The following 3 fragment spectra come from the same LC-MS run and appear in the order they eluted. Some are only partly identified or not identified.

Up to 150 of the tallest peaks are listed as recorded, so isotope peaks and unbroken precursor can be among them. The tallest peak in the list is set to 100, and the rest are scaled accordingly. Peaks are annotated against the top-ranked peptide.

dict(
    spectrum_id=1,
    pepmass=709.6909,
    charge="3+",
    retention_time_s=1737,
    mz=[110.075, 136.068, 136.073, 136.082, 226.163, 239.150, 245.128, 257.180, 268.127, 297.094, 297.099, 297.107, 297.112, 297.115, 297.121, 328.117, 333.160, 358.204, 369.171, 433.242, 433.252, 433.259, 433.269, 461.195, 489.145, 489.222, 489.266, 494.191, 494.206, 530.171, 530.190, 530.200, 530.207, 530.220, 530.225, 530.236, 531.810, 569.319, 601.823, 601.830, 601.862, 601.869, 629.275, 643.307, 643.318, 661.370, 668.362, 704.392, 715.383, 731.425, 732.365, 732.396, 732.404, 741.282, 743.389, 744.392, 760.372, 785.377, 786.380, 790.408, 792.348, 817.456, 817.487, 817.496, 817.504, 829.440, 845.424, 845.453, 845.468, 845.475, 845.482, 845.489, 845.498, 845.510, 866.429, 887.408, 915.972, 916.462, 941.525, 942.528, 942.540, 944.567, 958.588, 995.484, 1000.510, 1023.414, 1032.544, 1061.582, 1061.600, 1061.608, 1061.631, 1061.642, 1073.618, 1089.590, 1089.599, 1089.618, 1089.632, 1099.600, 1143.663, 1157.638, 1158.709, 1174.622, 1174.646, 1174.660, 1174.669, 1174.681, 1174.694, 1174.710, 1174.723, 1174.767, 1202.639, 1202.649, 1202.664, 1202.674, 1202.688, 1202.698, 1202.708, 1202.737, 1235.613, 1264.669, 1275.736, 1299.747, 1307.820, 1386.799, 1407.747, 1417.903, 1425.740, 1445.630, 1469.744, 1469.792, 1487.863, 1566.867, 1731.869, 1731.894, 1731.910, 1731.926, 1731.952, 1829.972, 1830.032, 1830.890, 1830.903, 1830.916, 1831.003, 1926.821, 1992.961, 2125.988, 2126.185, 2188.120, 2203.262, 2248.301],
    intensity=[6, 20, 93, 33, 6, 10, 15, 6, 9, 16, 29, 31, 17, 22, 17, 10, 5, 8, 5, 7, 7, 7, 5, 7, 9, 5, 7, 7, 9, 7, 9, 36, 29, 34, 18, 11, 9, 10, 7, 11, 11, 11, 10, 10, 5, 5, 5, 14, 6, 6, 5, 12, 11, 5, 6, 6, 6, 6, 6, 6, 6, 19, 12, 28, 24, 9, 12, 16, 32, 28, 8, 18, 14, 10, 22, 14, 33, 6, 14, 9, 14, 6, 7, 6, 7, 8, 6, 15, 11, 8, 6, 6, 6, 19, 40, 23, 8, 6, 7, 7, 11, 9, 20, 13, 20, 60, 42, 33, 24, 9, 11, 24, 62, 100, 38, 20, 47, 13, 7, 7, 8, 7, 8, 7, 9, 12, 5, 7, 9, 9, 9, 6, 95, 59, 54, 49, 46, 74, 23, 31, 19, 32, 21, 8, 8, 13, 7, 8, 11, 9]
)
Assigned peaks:
297.107 y2
741.282 y6
569.319 b4
732.396 b5
845.475 b6
942.540 b7
1089.599 b8
1202.688 b9
601.830 b9²⁺
1299.747 b10
1386.799 b11
1487.863 b12
744.392 b12²⁺
1731.894 b14
866.429 b14²⁺
1830.916 b15
915.972 b15²⁺
715.383 b5-NH3
1469.792 b12-H2O
704.392 a5
817.487 a6
1061.600 a8
1174.681 a9
136.073 imm. Y
916.462 b15²⁺ isotope
ID: RKFHYLPFLPSTEDVYD [secure]
Mods: none
Protein: HLA class II histocompatibility antigen, DR alpha chain (HLA-DRA, P01903)
Observed mass: 2126.051 Da

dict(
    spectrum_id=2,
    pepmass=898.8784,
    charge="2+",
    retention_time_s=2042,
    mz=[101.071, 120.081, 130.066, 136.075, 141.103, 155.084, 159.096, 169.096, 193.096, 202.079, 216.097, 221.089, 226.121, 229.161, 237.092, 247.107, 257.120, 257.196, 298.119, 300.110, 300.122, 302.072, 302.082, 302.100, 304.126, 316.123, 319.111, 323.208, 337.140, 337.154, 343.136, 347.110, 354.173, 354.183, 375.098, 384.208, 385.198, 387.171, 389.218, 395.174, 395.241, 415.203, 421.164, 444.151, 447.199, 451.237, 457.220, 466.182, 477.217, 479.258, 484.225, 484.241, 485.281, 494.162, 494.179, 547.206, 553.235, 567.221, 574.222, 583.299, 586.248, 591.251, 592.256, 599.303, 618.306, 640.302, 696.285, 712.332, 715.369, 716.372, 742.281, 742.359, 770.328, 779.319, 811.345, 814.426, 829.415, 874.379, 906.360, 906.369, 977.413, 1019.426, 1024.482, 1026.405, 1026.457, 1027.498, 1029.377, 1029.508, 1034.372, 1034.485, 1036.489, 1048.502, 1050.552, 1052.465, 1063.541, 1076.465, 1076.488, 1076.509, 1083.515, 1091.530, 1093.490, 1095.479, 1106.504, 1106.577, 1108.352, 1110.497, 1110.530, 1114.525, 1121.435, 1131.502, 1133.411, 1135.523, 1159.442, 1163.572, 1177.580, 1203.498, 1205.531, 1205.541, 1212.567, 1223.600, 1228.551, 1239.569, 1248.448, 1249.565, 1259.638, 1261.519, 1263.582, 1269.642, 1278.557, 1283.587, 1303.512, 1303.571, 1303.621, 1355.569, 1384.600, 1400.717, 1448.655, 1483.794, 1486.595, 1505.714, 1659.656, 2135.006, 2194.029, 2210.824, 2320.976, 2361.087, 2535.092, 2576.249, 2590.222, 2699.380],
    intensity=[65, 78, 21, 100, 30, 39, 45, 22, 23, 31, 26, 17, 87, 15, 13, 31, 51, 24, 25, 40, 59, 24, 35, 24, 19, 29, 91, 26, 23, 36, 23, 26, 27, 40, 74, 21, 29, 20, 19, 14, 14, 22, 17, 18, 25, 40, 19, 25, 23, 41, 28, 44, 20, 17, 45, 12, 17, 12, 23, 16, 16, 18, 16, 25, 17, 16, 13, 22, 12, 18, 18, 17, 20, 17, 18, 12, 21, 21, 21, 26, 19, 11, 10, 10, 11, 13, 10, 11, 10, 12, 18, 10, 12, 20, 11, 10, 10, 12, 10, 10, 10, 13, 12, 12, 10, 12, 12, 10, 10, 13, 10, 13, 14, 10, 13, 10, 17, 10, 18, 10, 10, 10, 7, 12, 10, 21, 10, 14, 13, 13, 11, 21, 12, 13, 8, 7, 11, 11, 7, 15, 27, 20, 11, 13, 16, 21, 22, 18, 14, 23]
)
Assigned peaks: nothing assigned
ID: no confident match
Observed mass: 1795.742 Da

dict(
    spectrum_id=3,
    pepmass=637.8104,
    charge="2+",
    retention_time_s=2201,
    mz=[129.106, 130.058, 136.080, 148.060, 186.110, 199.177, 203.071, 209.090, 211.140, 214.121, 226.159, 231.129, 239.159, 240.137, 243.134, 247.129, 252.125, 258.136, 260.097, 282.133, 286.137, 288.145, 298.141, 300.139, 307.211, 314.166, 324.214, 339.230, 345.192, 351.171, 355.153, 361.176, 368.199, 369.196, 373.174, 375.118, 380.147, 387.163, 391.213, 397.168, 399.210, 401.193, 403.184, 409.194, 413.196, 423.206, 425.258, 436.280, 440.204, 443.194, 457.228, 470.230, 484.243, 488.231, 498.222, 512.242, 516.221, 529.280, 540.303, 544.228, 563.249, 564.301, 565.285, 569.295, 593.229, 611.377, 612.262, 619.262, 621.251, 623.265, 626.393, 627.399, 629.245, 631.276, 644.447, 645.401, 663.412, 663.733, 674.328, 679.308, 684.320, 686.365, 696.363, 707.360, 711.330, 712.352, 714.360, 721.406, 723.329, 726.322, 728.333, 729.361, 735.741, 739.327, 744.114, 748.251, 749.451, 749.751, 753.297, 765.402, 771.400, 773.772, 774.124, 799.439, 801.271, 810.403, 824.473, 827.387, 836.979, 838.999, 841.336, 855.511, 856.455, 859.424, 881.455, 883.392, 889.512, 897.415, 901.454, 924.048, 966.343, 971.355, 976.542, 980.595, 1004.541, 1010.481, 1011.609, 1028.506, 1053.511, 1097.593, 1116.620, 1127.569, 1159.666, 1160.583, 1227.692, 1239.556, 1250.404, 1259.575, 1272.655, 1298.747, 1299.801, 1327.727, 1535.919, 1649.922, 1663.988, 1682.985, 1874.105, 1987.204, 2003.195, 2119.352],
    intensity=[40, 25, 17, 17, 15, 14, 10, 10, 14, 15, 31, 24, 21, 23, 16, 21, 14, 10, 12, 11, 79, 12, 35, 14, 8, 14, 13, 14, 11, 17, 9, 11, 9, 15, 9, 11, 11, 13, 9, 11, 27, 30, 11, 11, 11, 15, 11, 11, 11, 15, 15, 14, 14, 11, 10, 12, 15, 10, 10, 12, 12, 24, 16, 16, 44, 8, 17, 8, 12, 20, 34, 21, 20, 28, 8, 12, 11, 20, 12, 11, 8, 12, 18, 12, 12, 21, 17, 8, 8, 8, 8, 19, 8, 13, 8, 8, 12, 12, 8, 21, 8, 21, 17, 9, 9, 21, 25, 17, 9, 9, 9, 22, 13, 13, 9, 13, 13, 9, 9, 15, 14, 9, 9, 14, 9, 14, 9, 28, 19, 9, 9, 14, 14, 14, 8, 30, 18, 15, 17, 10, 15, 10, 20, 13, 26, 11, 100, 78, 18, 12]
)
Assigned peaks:
148.060 y1
247.129 y2
361.176 y3
674.328 y6
286.137 b3
399.210 b4
714.360 b7
1028.506 b10
1127.569 b11
544.228 y5-NH3
696.363 b7-H2O
1010.481 b10-H2O
258.136 a3
686.365 a7
ID: GDLIDSIEANVE [probable]
Mods: none
Protein: Syntaxin-12 (STX12, Q86Y82)
Observed mass: 1273.606 Da

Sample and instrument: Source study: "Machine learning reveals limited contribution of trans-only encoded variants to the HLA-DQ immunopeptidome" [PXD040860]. The sample was taken from Homo sapiens. Sample conditions: run type: fraction series; strain: IHW09031; material: HLA-homozygous B lymphoblastoid cells; medium: RPMI with 15% fetal bovine serum and sodium pyruvate; extract: HLA-DQ-bound peptides (SPVL3 antibody affinity eluate); fraction: RP-HPLC fraction 24. The workflow contained no protease digestion step. Instrument of acquisition: TripleTOF 5600.